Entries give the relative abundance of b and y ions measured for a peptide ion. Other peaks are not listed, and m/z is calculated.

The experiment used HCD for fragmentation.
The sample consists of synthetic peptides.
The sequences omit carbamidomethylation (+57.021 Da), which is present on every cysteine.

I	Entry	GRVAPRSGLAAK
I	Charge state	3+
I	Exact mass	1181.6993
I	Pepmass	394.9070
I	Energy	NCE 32
# peak_mz | norm. int. | Annotation
483.286 | 999 | b10++
447.767 | 575 | b9++
147.113 | 439 | y1+
518.804 | 409 | b11++
391.225 | 227 | b8++
218.150 | 136 | y2+
384.235 | 121 | b4+
319.198 | 106 | b6++
214.130 | 91 | b2+
435.761 | 76 | y9++
289.187 | 45 | y3+
313.198 | 45 | b3+
485.296 | 45 | y10++
724.421 | 45 | b7+
894.527 | 45 | b9+
965.564 | 45 | b10+
145.097 | 30 | y3++
400.243 | 30 | y8++
546.325 | 30 | y6+
870.516 | 30 | y9+
362.714 | 15 | b7++
799.478 | 15 | y8+
END

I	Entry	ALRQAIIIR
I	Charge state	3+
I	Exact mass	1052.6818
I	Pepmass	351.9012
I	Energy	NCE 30
# peak_mz | norm. int. | Annotation
401.287 | 999 | y3+
540.325 | 529 | b5+
288.203 | 360 | y2+
175.119 | 340 | y1+
435.288 | 190 | y7++
469.288 | 190 | b4+
491.830 | 180 | y8++
514.371 | 160 | y4+
341.230 | 110 | b3+
653.409 | 100 | b6+
585.408 | 40 | y5+
235.148 | 30 | b4++
270.666 | 30 | b5++
185.128 | 20 | b2+
201.147 | 20 | y3++
713.467 | 20 | y6+
END

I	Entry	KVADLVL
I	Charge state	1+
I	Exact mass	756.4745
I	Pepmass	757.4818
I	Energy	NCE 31
# peak_mz | norm. int. | Annotation
626.387 | 999 | b6+
527.319 | 679 | b5+
414.235 | 619 | b4+
299.208 | 240 | b3+
228.171 | 110 | b2+
231.170 | 100 | y2+
END

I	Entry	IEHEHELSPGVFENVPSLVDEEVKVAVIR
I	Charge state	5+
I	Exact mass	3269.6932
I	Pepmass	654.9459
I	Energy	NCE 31
# peak_mz | norm. int. | Annotation
777.448 | 999 | y14++
614.801 | 360 | b11++
518.635 | 270 | y14+++
565.267 | 230 | b10++
728.922 | 220 | y13++
688.336 | 170 | b12++
975.453 | 170 | b8+
752.857 | 160 | b13++
1157.652 | 150 | y10+
809.878 | 140 | b14++
628.864 | 130 | y11++
1228.596 | 130 | b11+
557.377 | 110 | y5+
685.406 | 100 | y12++
888.421 | 100 | b7+
458.309 | 90 | y4+
579.330 | 80 | y10++
775.337 | 70 | b6+
784.540 | 70 | y7+
1042.625 | 70 | y9+
1256.721 | 70 | y11+
913.583 | 60 | y8+
1129.527 | 60 | b10+
175.119 | 50 | y1+
488.230 | 50 | b8++
646.294 | 40 | b5+
387.271 | 30 | y3+
521.816 | 30 | y9++
859.413 | 30 | b15++
288.203 | 20 | y2+
392.774 | 20 | y7++
444.714 | 20 | b7++
509.235 | 20 | b4+
243.134 | 10 | b2+
380.193 | 10 | b3+
388.172 | 10 | b6++
826.983 | 10 | y15++
884.004 | 10 | y16++
1369.805 | 10 | y12+
1456.837 | 10 | y13+
END

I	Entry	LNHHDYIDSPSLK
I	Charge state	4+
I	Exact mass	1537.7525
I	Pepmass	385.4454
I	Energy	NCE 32
# peak_mz | norm. int. | Annotation
147.113 | 999 | y1+
347.229 | 959 | y3+
390.675 | 899 | b6++
780.342 | 779 | b6+
444.282 | 699 | y4+
617.279 | 619 | b5+
222.644 | 519 | y4++
504.730 | 490 | b8++
260.197 | 440 | y2+
309.143 | 370 | b5++
447.217 | 200 | b7++
365.193 | 150 | b3+
228.134 | 100 | b2+
502.252 | 100 | b4+
548.246 | 90 | b9++
531.314 | 70 | y5+
893.426 | 60 | b7+
1008.453 | 60 | b8+
646.341 | 40 | y6+
251.630 | 30 | b4++
END